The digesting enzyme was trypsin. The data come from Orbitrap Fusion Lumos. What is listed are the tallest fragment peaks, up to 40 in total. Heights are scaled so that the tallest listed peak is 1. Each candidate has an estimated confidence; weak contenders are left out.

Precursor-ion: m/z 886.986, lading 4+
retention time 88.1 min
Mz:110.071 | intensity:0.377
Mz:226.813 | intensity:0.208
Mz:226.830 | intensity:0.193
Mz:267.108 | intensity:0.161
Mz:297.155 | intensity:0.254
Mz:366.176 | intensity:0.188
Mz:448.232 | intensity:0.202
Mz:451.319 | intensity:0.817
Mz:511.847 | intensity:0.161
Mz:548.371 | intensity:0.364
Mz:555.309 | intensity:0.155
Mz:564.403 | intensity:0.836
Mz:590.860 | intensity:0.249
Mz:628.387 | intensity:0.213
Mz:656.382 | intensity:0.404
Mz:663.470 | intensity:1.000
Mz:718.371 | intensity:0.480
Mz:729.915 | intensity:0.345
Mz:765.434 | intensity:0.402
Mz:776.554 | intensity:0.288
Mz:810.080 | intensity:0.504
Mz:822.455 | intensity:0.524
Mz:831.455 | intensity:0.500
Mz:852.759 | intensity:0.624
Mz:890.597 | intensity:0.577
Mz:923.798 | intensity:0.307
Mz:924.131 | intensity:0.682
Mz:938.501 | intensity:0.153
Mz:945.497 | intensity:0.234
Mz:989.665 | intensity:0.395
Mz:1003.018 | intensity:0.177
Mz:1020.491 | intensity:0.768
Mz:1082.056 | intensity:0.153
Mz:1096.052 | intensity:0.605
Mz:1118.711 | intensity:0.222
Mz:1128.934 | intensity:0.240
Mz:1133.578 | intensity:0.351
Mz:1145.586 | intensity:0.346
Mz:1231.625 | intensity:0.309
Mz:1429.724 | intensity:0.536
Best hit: (+304.21)-SK(+304.21)LENMFANMTEGEVHEVNIVLK(+304.21)
Assignment confidence: 99%
Formula: C138[13C]21H261N33[15N]6O46S2
Theoretical neutral mass: 3543.9251 Da
Share of listed intensity explained: 66%
Backbone bonds with an ion: 16 of 22
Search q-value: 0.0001
Neutral mass: 3543.915 Da
Residues whose order the peaks leave open: S1-N5, M10-T11, G13-E14
Peak assignments:
663.470  y3
564.403  y2
451.319  y1
924.131  b19³⁺+i
852.759  b17³⁺
1096.052  b14²⁺
890.597  y5
822.455  b9²⁺
656.382  b6²⁺
765.434  b8²⁺
989.665  y6
110.071  immonium H
1145.586  b15²⁺
729.915  b7²⁺
1231.625  y19-NH3²⁺
923.798  b19³⁺
776.554  y4
590.860  b5²⁺
1118.711  y7
628.387  y8²⁺
366.176  int(EVH)
1003.018  b12²⁺
267.108  int(HE)
938.501  b11²⁺
Probable second peptide in the scan: (+304.21)-SYYINQGTPAQLGGMLVDMAAR, charge 3, m/z 887.45; its peaks: y4 448.232, b2 555.309, b3 718.371, b4 831.455, b5 945.497, y10 1020.491, y11 1133.578, y14 1429.724